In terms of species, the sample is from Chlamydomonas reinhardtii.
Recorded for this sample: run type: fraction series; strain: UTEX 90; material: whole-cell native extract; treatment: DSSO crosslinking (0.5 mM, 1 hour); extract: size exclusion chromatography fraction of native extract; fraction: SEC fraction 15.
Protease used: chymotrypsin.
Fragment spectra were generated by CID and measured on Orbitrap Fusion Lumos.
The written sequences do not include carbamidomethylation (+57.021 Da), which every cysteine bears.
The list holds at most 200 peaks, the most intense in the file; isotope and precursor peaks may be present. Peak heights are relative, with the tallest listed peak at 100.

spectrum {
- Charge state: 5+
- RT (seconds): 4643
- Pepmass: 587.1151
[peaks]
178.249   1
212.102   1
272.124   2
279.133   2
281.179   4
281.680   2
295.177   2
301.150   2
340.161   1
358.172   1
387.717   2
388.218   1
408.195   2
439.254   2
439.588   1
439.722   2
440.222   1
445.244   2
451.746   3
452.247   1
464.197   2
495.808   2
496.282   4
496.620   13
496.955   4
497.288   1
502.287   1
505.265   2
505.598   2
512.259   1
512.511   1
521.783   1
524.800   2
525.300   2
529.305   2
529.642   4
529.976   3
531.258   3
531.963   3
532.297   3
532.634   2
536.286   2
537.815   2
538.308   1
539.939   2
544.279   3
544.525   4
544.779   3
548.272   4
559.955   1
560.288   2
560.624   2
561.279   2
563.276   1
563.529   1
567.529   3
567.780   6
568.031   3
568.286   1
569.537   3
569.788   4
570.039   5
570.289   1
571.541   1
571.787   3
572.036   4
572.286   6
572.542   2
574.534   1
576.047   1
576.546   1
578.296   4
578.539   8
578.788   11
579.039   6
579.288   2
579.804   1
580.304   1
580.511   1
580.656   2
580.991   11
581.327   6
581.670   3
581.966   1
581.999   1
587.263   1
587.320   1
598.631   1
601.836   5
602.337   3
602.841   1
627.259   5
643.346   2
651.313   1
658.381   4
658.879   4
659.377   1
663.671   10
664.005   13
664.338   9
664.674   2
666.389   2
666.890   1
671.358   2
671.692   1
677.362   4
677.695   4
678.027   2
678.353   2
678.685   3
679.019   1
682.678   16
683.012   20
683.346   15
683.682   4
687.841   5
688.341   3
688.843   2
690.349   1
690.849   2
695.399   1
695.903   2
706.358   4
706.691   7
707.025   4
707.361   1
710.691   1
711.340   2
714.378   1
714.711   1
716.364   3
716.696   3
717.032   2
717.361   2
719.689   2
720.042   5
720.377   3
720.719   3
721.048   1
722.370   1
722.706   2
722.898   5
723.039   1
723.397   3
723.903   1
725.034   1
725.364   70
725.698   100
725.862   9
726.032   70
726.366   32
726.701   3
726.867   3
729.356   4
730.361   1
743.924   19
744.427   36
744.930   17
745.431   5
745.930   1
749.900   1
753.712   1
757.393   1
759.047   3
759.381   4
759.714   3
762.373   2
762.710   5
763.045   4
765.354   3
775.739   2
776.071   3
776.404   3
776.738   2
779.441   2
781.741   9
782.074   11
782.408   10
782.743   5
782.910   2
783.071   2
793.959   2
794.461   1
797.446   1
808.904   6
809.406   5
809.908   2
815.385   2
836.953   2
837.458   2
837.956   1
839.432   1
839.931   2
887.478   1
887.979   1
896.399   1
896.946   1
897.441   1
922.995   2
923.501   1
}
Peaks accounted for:
502.287: y8++
601.836: y10++ +QA
658.381: y11++ +I
439.254: y11+++
722.898: y12++ +E
779.441: y13++ +I
836.953: y14++ +D
887.478: y15++ +T
922.995: y16++ +A
677.362: y18+++ +GQ
720.042: y19+++ +Q
781.741: y22+++ +GGA
295.177: b5++
387.717: b8++ +GGA
451.746: b9++ +Q
579.804: b12++ +GQA
687.841: b14++ +TD
808.904: b16++ +IE
757.393: b8-NH3
388.218: b8++ M+1
439.588: y11+++ M+1
452.247: b9++ M+1
580.304: b12++ M+1
602.337: y10++ M+1
602.841: y10++ M+2
658.879: y11++ M+1
659.377: y11++ M+2
677.695: y18+++ M+1
678.027: y18+++ M+2
688.341: b14++ M+1
688.843: b14++ M+2
720.377: y19+++ M+1
723.397: y12++ M+1
723.903: y12++ M+2
782.074: y22+++ M+1
782.408: y22+++ M+2
782.743: y22+++ M+3
809.406: b16++ M+1
809.908: b16++ M+2
837.458: y14++ M+1
837.956: y14++ M+2
887.979: y15++ M+1
923.501: y16++ M+1
Leading candidate: IHQPLGGAQGQATDIEIQANEILHHKL (probable)
Mods: none | Monoisotopic mass: 2930.5363 Da | Error: +1.0 ppm | Share of listed intensity explained: 14% | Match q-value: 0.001 | Protein: ATP-dependent Clp protease proteolytic subunit (CHLRE_12g486100v5, A8IL21) | Protein positions: 173-199 | Precursor neutral mass: 2930.539 Da